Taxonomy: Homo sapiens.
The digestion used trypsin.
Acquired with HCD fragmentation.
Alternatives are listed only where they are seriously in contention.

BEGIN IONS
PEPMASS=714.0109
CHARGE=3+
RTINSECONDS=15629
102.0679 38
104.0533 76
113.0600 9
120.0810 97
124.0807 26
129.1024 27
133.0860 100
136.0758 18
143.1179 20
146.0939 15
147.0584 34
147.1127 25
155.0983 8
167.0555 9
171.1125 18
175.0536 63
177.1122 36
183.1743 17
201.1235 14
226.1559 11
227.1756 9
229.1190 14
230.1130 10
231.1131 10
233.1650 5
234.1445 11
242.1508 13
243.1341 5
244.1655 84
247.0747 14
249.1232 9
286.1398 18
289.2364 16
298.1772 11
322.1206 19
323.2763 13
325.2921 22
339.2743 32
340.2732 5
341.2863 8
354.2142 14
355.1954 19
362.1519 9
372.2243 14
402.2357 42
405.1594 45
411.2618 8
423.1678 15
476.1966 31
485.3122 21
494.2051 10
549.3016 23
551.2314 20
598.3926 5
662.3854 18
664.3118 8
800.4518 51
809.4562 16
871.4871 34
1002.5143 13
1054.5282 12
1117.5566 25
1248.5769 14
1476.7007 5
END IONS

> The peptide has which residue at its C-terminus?
K, lysine.

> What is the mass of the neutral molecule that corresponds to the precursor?
Subtract 1.00728 from the m/z and multiply the result by 3: 2139.011 Da.

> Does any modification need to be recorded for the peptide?
Yep: carbamylation on the N-terminus.

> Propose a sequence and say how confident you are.
#1 [+43.0058]-MFTAGIDLMDMASDILQPK (0.99)

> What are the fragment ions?
147.1127 = y1 | 244.1655 = y2 | 372.2243 = y3 | 485.3122 = y4 | 598.3926 = y5 | 800.4518 = y7 | 871.4871 = y8 | 1117.5566 = y10 | 1476.7007 = y13 | 175.0536 = b1 | 322.1206 = b2 | 423.1678 = b3 | 494.2051 = b4 | 551.2314 = b5 | 664.3118 = b6 | 129.1024 = y1-H2O | 226.1559 = y2-H2O | 354.2142 = y3-H2O | 355.1954 = y3-NH3 | 405.1594 = b3-H2O | 476.1966 = b4-H2O | 147.0584 = a1 | 143.1179 = int. GI-CO | 171.1125 = int. GI | 201.1235 = int. ID-CO | 227.1756 = int. IL | 229.1190 = int. ID | 230.1130 = int. TAG | 231.1131 = int. FT-H2O | 242.1508 = int. LQ | 247.0747 = int. MD | 249.1232 = int. FT | 286.1398 = int. GID | 104.0533 = immonium M | 120.0810 = immonium F

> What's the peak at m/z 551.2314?
m/z 551.2314 is b5: the first 5 residues (MFTAG), charge 1+.

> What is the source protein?
Delta(3,5)-Delta(2,4)-dienoyl-CoA isomerase, mitochondrial (ECH1, Q13011), residues 113 to 131.